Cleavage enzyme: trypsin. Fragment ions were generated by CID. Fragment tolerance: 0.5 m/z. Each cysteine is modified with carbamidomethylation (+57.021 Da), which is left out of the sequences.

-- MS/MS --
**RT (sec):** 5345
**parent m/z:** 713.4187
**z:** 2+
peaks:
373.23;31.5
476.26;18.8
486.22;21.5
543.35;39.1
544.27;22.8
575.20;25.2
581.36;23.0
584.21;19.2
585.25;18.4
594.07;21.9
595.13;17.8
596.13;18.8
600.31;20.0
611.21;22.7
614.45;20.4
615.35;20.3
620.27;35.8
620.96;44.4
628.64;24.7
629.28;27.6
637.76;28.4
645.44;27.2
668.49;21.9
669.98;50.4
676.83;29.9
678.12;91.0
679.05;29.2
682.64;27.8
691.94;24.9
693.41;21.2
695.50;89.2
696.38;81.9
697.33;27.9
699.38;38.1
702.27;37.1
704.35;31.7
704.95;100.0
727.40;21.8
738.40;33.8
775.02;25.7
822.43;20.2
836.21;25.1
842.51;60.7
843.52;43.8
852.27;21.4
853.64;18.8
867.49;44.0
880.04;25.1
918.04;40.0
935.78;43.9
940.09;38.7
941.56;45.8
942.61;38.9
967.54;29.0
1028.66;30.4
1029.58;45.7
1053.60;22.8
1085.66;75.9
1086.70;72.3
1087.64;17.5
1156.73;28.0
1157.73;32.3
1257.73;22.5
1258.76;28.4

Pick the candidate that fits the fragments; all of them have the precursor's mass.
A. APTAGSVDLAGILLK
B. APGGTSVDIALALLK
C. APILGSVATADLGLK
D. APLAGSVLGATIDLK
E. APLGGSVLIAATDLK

Best fit: A

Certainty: confident
Peak labels:
mz,ion
373.23,y3
486.22,y4
543.35,y5
584.21,b7
614.45,y6
629.28,y13++
678.12,y14++
699.38,b8
704.35,precursor-H2O++
727.40,y7
842.51,y8
941.56,y9
1028.66,y10
1053.60,b12
1085.66,y11
1156.73,y12
1257.73,y13